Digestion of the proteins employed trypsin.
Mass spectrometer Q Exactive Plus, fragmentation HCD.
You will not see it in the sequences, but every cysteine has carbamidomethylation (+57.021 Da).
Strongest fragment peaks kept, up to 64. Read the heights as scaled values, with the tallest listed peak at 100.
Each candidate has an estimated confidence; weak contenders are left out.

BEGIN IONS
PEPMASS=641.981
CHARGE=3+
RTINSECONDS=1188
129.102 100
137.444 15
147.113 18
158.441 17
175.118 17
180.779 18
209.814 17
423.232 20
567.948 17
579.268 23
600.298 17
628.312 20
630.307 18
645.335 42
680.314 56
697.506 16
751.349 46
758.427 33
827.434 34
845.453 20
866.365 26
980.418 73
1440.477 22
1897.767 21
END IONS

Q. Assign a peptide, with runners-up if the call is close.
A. KFPASNISVNDATSSEEK
Posterior probability: 99%
Lower-ranked matches: n/a

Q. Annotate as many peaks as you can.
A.
* 147.113 = y1
* 579.268 = y5
* 680.314 = y6
* 751.349 = y7
* 866.365 = y8
* 980.418 = y9
* 645.335 = b6
* 758.427 = b7
* 845.453 = b8
* 423.232 = b8++
* 129.102 = y1-H2O
* 628.312 = b6-NH3
* 827.434 = b8-H2O